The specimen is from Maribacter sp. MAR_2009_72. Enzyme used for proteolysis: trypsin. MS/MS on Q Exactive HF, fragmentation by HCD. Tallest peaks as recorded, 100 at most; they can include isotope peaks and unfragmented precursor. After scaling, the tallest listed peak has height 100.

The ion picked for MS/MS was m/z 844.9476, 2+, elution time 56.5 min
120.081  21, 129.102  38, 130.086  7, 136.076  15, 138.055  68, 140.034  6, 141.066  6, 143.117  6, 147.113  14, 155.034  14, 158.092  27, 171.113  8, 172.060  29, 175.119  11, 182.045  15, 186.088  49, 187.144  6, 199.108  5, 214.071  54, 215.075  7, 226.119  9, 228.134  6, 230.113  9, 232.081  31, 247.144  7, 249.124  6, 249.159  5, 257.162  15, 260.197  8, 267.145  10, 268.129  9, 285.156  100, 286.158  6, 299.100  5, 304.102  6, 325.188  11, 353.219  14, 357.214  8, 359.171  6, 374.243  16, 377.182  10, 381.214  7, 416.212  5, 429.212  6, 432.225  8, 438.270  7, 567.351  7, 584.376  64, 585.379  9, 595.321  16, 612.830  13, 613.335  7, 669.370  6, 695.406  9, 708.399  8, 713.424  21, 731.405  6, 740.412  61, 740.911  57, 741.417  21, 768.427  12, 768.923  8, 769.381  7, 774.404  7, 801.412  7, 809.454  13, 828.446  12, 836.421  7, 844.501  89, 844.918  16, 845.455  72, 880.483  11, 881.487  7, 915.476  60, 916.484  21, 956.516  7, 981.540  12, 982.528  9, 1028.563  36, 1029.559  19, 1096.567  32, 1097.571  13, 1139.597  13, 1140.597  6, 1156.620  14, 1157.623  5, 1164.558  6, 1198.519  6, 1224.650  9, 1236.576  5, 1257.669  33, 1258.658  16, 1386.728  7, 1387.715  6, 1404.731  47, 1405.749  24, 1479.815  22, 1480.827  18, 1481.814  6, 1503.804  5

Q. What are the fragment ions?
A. y1 147.11 | y2 260.20 | y3 374.24 | y5 584.38 | y6 713.42 | y7 828.45 | y8 915.48 | y9 1028.56 | y10 1156.62 | y11 1257.67 | y12 1404.73 | y13 1503.80 | b2 186.09 | b3 285.16 | b4 432.23 | b7 774.40 | y1-18 129.10 | y1-17 130.09 | y3-17 357.21 | y5-17 567.35 | y6-18 695.41 | y10-17 1139.60 | y12-18 1386.73 | b3-18 267.15 | b3-17 268.13 | a2 158.09 | a3 257.16 | internal AV-28 143.12 | internal AV 171.11 | internal IN 228.13 | internal TQ 230.11 | internal VF 247.14 | internal FT 249.12 | internal PIN 325.19 | internal FTQ-18 359.17 | internal FTQ 377.18 | internal PINL 438.27 | immonium F 120.08 | b3 iso1 286.16 | y5 iso1 585.38 | y8 iso1 916.48 | y9 iso1 1029.56 | y10-17 iso1 1140.60 | y10 iso1 1157.62

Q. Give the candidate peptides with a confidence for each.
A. NAVFTQISDEPINLK
Estimated confidence: 99%
Lower-ranked matches: -

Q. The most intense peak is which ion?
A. The signal at m/z 285.156 is annotated b3: the first 3 residues (NAV), charge 1+.

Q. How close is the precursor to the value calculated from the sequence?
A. +1.5 ppm, based on a calculated m/z of 844.9463.

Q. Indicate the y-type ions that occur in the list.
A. y1, y2, y3, y5, y6, y7, y8, y9, y10, y11, y12 and y13.

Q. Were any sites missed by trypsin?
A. None present.